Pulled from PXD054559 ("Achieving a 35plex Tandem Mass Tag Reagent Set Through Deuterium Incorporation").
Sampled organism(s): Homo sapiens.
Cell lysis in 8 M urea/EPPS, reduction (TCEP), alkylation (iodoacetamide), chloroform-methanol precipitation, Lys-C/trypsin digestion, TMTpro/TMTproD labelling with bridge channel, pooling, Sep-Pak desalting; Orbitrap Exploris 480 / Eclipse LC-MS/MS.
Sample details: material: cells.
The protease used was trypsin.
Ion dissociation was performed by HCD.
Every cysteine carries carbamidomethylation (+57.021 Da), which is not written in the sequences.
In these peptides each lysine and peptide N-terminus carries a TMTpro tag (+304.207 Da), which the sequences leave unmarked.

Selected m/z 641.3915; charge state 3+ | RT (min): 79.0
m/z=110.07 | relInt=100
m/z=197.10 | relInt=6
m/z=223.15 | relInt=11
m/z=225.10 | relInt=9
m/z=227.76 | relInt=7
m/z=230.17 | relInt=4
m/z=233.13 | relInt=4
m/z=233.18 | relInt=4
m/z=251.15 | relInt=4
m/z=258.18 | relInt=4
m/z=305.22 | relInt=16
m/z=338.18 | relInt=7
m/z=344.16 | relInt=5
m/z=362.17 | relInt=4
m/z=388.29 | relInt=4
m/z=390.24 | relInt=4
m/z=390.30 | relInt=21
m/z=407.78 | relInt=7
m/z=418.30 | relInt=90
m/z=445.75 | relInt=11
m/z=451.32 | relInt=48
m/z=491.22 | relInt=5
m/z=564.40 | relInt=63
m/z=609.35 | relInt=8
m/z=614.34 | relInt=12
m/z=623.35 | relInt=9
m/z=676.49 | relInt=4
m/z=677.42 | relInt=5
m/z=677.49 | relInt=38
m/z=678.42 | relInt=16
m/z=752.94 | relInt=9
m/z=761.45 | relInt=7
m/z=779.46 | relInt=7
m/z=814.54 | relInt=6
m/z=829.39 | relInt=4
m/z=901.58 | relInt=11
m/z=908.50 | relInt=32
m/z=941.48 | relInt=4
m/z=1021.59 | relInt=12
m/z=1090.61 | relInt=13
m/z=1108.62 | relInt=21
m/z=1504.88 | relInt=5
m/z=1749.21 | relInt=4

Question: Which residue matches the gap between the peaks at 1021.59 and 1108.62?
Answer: The peaks are 87.03 apart, matching serine (S) with residue mass 87.03.

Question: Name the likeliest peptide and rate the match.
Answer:
* IPYTELSHIIK - very strong

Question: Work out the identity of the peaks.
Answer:
110.07 → imm. H
197.10 → int. SH-CO
223.15 → int. HI-CO
225.10 → int. SH
251.15 → int. HI
305.22 → intact tag
338.18 → int. LSH
344.16 → int. PYT-H2O
362.17 → int. PYT
390.30 → a1+
407.78 → y4++
418.30 → b1+
451.32 → y1+
491.22 → int. PYTE
564.40 → y2+
614.34 → b8-H2O++
623.35 → b8++
677.49 → y3+
678.42 → b3+
752.94 → y10++
761.45 → b4-H2O+
779.46 → b4+
814.54 → y4+
901.58 → y5+
908.50 → b5+
1021.59 → b6+
1090.61 → b7-H2O+
1108.62 → b7+
1504.88 → y10+

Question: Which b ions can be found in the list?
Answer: b1, b3, b4, b5, b6, b7 and b8.

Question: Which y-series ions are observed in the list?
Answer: y1, y2, y3, y4, y5 and y10.